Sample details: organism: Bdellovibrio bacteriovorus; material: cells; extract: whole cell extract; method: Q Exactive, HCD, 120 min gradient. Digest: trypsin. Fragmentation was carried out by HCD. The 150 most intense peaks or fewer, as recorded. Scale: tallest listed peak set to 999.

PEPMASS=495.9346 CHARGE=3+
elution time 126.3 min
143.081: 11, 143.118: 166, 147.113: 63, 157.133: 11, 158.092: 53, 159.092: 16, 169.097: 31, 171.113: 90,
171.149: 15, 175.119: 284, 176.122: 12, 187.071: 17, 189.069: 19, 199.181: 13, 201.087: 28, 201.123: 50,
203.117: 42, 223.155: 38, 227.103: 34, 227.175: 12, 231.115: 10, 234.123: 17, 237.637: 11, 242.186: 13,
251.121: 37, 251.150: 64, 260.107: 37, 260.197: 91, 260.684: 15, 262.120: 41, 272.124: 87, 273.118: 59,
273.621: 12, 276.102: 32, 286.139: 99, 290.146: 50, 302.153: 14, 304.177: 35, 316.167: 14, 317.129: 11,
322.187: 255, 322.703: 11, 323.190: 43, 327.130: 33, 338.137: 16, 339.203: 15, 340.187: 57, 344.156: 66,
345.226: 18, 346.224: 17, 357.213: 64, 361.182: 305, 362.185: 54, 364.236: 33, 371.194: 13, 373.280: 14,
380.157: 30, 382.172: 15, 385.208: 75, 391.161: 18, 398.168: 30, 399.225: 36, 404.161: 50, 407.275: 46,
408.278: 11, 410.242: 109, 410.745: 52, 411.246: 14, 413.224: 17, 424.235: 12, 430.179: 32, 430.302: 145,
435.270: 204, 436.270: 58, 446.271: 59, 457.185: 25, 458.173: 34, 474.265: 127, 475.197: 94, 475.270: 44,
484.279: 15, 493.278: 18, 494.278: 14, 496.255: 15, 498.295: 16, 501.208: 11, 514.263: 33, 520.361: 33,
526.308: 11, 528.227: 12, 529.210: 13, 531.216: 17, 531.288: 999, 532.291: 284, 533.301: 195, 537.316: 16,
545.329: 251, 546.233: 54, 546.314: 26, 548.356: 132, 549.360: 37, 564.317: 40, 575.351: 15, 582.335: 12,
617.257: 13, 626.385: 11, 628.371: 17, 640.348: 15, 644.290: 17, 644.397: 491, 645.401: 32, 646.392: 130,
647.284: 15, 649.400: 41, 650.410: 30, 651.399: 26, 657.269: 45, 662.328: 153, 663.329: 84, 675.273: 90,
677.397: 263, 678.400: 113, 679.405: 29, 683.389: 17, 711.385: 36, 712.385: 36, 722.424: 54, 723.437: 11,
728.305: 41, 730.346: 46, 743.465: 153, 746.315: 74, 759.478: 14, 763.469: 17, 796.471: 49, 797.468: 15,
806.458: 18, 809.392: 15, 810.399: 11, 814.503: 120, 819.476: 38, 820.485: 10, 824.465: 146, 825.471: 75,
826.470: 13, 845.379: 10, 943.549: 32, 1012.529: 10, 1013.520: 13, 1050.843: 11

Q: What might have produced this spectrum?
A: ALHLLEFMGLADR
How sure: 99%
Close rivals: none found

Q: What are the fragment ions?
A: 143.118 [internal GL-CO]; 157.133 [a2]; 158.092 [y1-NH3]; 171.113 [internal GL]; 175.119 [y1]; 176.122 [y1 13C]; 187.071 [internal AD]; 189.069 [internal MG]; 199.181 [internal LL-CO]; 223.155 [internal LH-CO]; 227.175 [internal LL]; 237.637 [y4^2+]; 251.150 [internal LH]; 273.118 [y2-NH3]; 290.146 [y2]; 302.153 [internal MGL]; 304.177 [b3-H2O]; 322.187 [b3]; 323.190 [b3 13C]; 339.203 [b6^2+]; 344.156 [y3-NH3]; 361.182 [y3]; 362.185 [y3 13C]; 364.236 [internal LHL]; 407.275 [a4]; 408.278 [a4 13C]; 435.270 [b4]; 436.270 [b4 13C]; 474.265 [y4]; 475.270 [y4 13C]; 493.278 [internal HLLE]; 514.263 [y5-NH3]; 520.361 [a5]; 531.288 [y5]; 532.291 [y5 13C]; 548.356 [b5]; 549.360 [b5 13C]; 649.400 [a6]; 662.328 [y6]; 663.329 [y6 13C]; 677.397 [b6]; 678.400 [b6 13C]; 679.405 [b6 13C2]; 796.471 [a7]; 797.468 [a7 13C]; 806.458 [b7-H2O]; 809.392 [y7]; 810.399 [y7 13C]; 824.465 [b7]; 825.471 [b7 13C]; 826.470 [b7 13C2]; 1012.529 [b9]
Probably mixed in: SGMQAAEAVVDGLIK (3+), giving 147.113 [y1]; 260.197 [y2]; 276.102 [b3]; 373.280 [y3]; 404.161 [b4]; 430.302 [y4]; 475.197 [b5]; 545.329 [y5]; 546.233 [b6]; 644.397 [y6]; 675.273 [b7]; 743.465 [y7]; 746.315 [b8]; 814.503 [y8]; 845.379 [b9]; 943.549 [y9]